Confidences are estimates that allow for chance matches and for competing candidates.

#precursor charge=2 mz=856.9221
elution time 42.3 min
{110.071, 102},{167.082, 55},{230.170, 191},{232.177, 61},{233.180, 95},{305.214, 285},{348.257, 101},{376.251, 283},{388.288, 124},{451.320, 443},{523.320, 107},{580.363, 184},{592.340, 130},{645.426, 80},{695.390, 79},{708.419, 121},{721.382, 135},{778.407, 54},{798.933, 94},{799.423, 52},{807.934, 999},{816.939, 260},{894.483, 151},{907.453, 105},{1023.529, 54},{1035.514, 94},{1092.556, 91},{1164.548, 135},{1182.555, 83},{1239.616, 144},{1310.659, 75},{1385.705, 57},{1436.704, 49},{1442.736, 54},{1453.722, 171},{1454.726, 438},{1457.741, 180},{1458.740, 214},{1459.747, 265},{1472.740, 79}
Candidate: (tmtpro)-AFS(ph)EGEQEK(tmtpro)
Match confidence: 99%
Other contenders: none close
Elemental formula: C59[13C]14H116N13[15N]4O27P
Precursor mass error: -1.1 ppm
Share of listed intensity explained: 56%
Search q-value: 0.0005
Protein match: Probable helicase senataxin (SETX, Q7Z333)
Observed mass: 1711.830 Da
Order not fixed by the main ion series: G5-E6
Marked peaks: 305.214: cleaved tag | 348.257: a1 | 376.251: b1 | 451.320: y1 | 523.320: b2 | 580.363: y2 | 592.340: b3-98 | 708.419: y3 | 721.382: b4-98 | 778.407: b5-98 | 807.934: prec-98^2+ | 894.483: y5 | 907.453: b6-98 | 1023.529: y6 | 1035.514: b7-98 | 1092.556: y7-98 | 1164.548: b8-98 | 1239.616: y8-98

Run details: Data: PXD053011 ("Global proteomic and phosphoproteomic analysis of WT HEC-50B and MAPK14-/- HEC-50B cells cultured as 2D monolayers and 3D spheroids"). Sample: Homo sapiens. Sample conditions: strain: HEC-50B; material: cells; time: 12 days culture; extract: phosphopeptides (Fe-NTA enrichment); mixed conditions: wild type and MAPK14 knockout, 2D monolayer and 3D spheroid; fraction: 2. Protein digestion was performed with trypsin. Fragmentation: HCD; instrument: Orbitrap Exploris 480.